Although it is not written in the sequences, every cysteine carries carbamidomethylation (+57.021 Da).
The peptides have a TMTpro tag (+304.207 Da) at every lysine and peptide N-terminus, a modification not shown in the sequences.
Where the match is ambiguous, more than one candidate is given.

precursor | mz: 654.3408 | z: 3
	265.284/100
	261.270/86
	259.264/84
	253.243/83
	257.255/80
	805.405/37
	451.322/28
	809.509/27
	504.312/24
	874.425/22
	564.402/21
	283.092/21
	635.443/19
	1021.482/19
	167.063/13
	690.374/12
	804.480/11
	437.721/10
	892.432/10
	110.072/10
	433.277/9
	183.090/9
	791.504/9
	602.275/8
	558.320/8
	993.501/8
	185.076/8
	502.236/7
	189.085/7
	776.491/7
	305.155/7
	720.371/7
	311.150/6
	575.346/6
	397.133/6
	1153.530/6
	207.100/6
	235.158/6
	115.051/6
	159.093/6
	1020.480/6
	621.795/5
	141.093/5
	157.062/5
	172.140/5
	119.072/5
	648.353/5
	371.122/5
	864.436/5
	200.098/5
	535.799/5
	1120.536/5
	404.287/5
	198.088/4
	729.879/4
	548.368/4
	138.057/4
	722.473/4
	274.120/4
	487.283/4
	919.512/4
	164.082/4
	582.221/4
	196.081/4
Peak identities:
- b1, 433.28
- y1, 451.32
- b2-17, 487.28
- b2, 504.31
- b3-17, 558.32
- y2, 564.40
- b3, 575.35
- y3, 635.44
- b4, 690.37
- y4, 722.47
- y5-18, 791.50
- b5, 805.41
- y5, 809.51
- a6, 864.44
- b6-18, 874.43
- b6, 892.43
- b7, 1021.48
Top candidate: QAADDSEMSSALK
Probability: 99%
Modifications: only the fixed ones | Monoisotopic mass: 1960.0069 Da | Error: -3.2 ppm | Cleavages seen: 12 of 12 | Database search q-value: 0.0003

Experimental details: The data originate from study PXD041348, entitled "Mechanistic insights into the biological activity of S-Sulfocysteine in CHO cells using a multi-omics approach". The sample analysed here came from Cricetulus griseus. Conditions of this sample: run type: fraction series; strain: CHO-K1 GS; material: cells; extract: tryptic peptides, high pH reversed-phase fraction; fraction: fraction 1. Protein cleavage by trypsin. Instrument used: timsTOF Pro.